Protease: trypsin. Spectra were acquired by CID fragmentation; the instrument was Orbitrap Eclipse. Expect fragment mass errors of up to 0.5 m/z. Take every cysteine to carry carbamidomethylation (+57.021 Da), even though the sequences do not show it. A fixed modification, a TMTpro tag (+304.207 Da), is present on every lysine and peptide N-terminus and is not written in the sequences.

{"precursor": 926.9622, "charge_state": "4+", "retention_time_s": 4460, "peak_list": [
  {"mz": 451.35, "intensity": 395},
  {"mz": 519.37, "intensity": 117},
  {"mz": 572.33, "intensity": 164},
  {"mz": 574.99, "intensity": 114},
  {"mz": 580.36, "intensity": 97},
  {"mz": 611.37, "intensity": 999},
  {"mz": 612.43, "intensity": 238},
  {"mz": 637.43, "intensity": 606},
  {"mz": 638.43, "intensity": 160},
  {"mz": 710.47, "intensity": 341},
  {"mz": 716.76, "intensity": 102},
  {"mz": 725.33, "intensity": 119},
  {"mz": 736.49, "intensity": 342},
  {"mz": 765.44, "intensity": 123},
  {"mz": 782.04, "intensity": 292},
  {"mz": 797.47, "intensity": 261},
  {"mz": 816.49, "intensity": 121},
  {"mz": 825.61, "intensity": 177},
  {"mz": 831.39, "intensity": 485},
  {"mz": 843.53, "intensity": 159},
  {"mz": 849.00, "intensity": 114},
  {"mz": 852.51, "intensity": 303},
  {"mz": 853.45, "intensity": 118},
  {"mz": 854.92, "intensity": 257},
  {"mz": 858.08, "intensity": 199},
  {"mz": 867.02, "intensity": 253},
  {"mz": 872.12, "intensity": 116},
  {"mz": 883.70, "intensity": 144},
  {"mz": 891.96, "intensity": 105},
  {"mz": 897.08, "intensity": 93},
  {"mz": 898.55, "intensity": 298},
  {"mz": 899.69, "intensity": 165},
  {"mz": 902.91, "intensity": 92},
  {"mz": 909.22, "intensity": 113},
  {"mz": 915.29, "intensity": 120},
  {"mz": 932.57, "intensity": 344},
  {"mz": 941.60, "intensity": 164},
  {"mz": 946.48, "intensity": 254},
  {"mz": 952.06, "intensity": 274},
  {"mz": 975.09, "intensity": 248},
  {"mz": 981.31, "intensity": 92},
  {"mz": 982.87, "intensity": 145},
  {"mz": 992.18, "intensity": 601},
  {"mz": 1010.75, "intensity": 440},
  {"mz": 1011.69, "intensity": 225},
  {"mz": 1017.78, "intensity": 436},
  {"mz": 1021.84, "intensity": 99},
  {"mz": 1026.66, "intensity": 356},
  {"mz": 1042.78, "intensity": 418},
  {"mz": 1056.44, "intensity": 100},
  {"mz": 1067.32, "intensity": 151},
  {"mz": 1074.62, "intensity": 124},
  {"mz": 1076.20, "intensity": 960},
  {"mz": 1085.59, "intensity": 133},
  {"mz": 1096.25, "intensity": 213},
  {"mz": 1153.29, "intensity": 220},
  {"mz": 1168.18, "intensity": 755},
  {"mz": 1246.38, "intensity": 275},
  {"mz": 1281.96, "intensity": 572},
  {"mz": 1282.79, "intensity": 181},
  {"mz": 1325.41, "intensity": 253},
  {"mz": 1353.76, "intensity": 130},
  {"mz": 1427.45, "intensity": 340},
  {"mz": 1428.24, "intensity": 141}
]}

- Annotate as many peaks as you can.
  {"451.35": "y1 +K", "580.36": "y2 +E", "637.43": "y3 +G", "765.44": "y4 +Q", "852.51": "y5 +S", "1056.44": "y7 +GF", "572.33": "y8 2+ +S", "843.53": "y13 2+", "946.48": "b14 2+", "975.09": "b15 2+ +G", "1010.75": "b16 2+ +A", "1096.25": "b18 2+ +GN", "1153.29": "b19 2+ +N", "1246.38": "b20 2+ +W", "1281.96": "b21 2+ +A", "1325.41": "b22 2+ +S", "1353.76": "b23 2+ +G", "1427.45": "b24 2+ +F", "638.43": "y3 iso1", "853.45": "y5 iso1"}

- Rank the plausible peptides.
  LYNPENIYLSEHGGGAGNNWASGFSQGEK (high)